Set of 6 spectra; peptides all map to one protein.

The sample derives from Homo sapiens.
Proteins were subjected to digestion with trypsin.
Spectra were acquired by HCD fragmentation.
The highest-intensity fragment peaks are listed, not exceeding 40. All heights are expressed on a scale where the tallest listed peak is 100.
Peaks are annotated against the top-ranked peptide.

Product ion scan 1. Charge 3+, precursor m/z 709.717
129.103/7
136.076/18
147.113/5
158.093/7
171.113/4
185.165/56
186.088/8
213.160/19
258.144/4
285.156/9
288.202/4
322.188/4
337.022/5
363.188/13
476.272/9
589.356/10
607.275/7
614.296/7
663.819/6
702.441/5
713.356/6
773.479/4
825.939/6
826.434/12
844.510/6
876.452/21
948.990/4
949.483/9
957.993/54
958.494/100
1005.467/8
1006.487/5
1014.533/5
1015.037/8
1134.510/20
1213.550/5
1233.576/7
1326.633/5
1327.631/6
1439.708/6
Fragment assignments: 129.10 y1-H2O, 136.08 immonium Y, 147.11 y1, 185.17 a2, 213.16 b2, 258.14 y2-H2O, 363.19 y3, 476.27 y4, 589.36 y5, 702.44 y6, 713.36 b12 2+, 773.48 y7, 825.94 y14 2+, 826.43 b14 2+, 844.51 y8, 876.45 y15 2+, 948.99 y16-H2O 2+, 949.48 y16-NH3 2+, 957.99 y16 2+, 958.49 y16 2+ 13C, 1014.53 y17 2+, 1015.04 y17 2+ 13C
Rank 1: VIYTNNQRYMAAIILSEK, 99%

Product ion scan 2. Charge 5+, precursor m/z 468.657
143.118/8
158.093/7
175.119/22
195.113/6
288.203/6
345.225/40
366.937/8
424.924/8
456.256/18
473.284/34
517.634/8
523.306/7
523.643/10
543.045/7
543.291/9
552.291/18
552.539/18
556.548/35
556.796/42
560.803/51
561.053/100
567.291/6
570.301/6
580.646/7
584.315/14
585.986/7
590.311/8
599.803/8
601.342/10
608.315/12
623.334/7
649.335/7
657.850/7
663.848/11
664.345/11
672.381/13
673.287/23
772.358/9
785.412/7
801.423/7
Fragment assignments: 143.12 a2, 158.09 y1-NH3, 175.12 y1, 288.20 y2, 345.23 y3, 456.26 b4, 473.28 y4, 523.31 y13 3+, 523.64 y13 3+ 13C, 552.29 b5-H2O, 570.30 b5, 584.32 y5-NH3, 601.34 y5, 649.34 b11 2+, 672.38 y6, 772.36 b7, 801.42 y7
Rank 1: VARENSDLQRQKLEAQQGLR, 99%

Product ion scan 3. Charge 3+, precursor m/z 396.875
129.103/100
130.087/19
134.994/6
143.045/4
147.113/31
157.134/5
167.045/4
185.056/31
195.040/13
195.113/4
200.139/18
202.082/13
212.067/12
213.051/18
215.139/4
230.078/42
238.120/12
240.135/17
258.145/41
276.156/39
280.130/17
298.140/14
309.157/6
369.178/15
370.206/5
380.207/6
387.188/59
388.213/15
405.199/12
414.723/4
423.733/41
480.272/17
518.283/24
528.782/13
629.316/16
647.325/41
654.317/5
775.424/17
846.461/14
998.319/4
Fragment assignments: 129.10 y1-H2O, 130.09 y1-NH3, 147.11 y1, 200.14 int(AK), 202.08 a2, 212.07 b2-H2O, 213.05 b2-NH3, 230.08 b2, 258.15 y2-H2O, 276.16 y2, 387.19 y3-H2O, 388.21 y6 2+, 405.20 y3, 414.72 y7-H2O 2+, 423.73 y7 2+, 480.27 y8 2+, 518.28 y4, 528.78 y9-NH3 2+, 629.32 y5-H2O, 647.33 y5, 654.32 b6-NH3, 775.42 y6, 846.46 y7
Rank 1: DNLAKELEEK, 99%

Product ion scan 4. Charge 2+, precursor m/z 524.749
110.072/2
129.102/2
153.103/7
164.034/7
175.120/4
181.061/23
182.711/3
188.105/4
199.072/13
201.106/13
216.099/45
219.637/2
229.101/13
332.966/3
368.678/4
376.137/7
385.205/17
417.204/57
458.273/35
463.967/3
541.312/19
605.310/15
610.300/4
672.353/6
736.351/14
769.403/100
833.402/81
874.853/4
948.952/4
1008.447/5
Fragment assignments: 175.12 y1, 188.11 a2, 199.07 b2-NH3, 201.11 int(PM-CO), 216.10 b2, 229.10 int(PM), 368.68 y6 2+, 376.14 int(PMM(ox)), 385.21 y7-CH4SO 2+, 417.20 y7 2+, 458.27 y4, 541.31 y5-CH4SO, 605.31 y5, 672.35 y6-CH4SO, 736.35 y6, 769.40 y7-CH4SO, 833.40 y7
Rank 1: SQPMM(ox)PVSR, 98%

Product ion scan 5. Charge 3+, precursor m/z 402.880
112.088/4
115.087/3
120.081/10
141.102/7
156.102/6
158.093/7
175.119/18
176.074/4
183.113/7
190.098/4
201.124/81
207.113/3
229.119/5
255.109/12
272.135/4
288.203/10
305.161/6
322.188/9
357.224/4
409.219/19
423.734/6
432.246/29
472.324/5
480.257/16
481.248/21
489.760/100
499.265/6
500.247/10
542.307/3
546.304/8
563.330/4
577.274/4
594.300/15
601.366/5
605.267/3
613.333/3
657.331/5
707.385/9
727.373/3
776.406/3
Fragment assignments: 112.09 immonium R-NH3, 120.08 immonium F, 158.09 y1-NH3, 175.12 y1, 201.12 a2, 229.12 b2, 272.14 int(DR), 305.16 y2-NH3, 322.19 y2, 409.22 y3, 423.73 y7-NH3 2+, 432.25 y7 2+, 480.26 y4, 481.25 y8-NH3 2+, 489.76 y8 2+, 499.27 int(DRIN), 500.25 b4, 546.30 y9 2+, 577.27 y5-NH3, 594.30 y5, 613.33 b5, 707.39 y6, 727.37 b6
Rank 1: DLDRINASFR, 99%

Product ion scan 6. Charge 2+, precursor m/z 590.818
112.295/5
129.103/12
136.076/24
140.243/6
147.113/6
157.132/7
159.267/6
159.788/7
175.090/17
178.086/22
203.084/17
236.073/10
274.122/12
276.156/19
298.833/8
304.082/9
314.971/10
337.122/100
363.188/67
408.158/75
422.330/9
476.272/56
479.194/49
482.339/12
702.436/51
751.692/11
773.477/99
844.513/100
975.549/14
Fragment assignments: 129.10 y1-H2O, 136.08 immonium Y, 147.11 y1, 175.09 int(MA-CO), 178.09 a1, 203.08 int(MA), 274.12 int(MAA), 276.16 y2, 337.12 b2, 363.19 y3, 408.16 b3, 476.27 y4, 479.19 b4, 702.44 y6, 773.48 y7, 844.51 y8, 975.55 y9
Rank 1: (ac)-YMAAIILSEK, 99%

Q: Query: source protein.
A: Plasmalemma vesicle-associated protein (PLVAP, Q9BX97).

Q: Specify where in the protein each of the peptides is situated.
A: DLDRINASFR (108-117), VIYTNNQRYMAAIILSEK (124-141), YMAAIILSEK (132-141), VARENSDLQRQKLEAQQGLR (297-316), DNLAKELEEK (359-368), SQPMMPVSR (394-402).

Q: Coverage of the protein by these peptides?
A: A total of 67 of 442 residues (15%).